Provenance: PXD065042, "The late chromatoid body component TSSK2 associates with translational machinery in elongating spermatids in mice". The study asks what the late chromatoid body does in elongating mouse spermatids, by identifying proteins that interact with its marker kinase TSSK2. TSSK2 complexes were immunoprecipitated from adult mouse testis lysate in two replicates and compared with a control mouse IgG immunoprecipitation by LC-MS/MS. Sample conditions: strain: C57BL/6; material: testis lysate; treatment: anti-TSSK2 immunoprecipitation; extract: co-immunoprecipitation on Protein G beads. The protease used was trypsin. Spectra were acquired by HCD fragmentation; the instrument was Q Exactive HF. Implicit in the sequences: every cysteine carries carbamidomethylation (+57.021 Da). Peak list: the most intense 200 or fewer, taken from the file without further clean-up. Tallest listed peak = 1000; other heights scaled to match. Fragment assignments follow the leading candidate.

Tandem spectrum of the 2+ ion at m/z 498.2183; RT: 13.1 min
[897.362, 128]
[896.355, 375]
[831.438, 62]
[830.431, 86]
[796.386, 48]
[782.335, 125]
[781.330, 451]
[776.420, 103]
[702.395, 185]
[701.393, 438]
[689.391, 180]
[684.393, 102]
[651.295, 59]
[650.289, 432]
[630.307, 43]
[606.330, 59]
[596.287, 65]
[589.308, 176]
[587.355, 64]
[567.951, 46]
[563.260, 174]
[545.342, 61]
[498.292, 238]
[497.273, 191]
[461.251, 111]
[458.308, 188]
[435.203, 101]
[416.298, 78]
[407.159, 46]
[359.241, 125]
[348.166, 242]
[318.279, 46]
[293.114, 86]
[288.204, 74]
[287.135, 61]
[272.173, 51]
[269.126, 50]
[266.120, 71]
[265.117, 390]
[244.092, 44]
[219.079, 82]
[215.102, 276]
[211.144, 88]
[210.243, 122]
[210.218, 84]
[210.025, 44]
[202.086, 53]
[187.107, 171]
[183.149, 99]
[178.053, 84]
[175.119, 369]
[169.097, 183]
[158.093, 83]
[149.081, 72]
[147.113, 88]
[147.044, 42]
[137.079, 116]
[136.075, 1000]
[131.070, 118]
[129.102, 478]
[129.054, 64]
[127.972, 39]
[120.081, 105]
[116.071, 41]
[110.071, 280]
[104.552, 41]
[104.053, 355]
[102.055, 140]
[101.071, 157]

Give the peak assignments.
175.119 is y1+ +R, 435.203 is y3+ +ME, 563.260 is y4+ +Q, 650.289 is y5+ +S, 781.330 is y6+ +M, 896.355 is y7+ +D, 215.102 is b2+ +VD, 158.093 is y1-NH3+, 287.135 is y2-NH3+, 187.107 is a2+, 101.071 is imm(Q), 102.055 is imm(E), 104.053 is imm(M), 651.295 is y5+ 13C, 782.335 is y6+ 13C, 897.362 is y7+ 13C

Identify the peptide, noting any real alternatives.
VDMSQMER
Chance of being right: 0.99
Probably co-isolated: YENEVALR, 2+, precursor 497.25. Ions: 288.204 is y2+, 293.114 is b2+, 359.241 is y3+, 407.159 is b3+, 458.308 is y4+, 587.355 is y5+, 701.393 is y6+, 830.431 is y7+